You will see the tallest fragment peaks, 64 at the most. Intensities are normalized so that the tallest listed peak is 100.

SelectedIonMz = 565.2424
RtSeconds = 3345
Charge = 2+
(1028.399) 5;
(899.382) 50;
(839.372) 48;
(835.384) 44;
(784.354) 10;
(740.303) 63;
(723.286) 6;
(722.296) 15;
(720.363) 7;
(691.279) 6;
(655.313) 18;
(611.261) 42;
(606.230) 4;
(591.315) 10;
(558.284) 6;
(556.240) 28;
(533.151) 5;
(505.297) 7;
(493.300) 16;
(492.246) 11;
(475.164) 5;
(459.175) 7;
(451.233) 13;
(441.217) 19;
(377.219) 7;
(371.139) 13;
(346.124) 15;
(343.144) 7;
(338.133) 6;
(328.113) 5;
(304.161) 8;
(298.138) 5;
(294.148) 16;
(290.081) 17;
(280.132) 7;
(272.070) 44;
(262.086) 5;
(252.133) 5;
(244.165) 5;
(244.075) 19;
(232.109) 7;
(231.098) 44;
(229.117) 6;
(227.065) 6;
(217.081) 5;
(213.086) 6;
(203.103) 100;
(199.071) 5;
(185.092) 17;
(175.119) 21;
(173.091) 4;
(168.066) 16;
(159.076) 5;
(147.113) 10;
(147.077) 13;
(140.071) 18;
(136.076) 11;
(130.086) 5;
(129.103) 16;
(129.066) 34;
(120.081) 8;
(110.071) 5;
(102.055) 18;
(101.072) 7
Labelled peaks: 147.113 (y_1 +K), 294.148 (y_2 +M(ox)), 441.217 (y_3 +F), 556.240 (y_4 +D), 655.313 (y_5 +V), 784.354 (y_6 +E), 899.382 (y_7 +D), 231.098 (b_2 +TE), 346.124 (b_3 +D), 475.164 (b_4 +E), 129.103 (y_1-H2O), 130.086 (y_1-NH3), 377.219 (y_3-CH4SO), 492.246 (y_4-CH4SO), 591.315 (y_5-CH4SO), 835.384 (y_7-CH4SO), 213.086 (b_2-H2O), 328.113 (b_3-H2O), 203.103 (a_2), 459.175 (int(DEVD)), 102.055 (imm. E), 120.081 (imm. F)
What it could be:
* TEDEVDFM(ox)K: 90%
Molecular formula: C47H72N10O20S; Calculated monoisotopic mass: 1128.4645 Da; Mass error: +5.1 ppm; Share of listed intensity explained: 45%; Bonds covered: 7 of 8; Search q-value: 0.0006

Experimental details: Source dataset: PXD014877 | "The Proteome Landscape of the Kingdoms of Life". Digestion of the proteins employed trypsin. The instrument in this experiment was Q Exactive; ions were fragmented by HCD.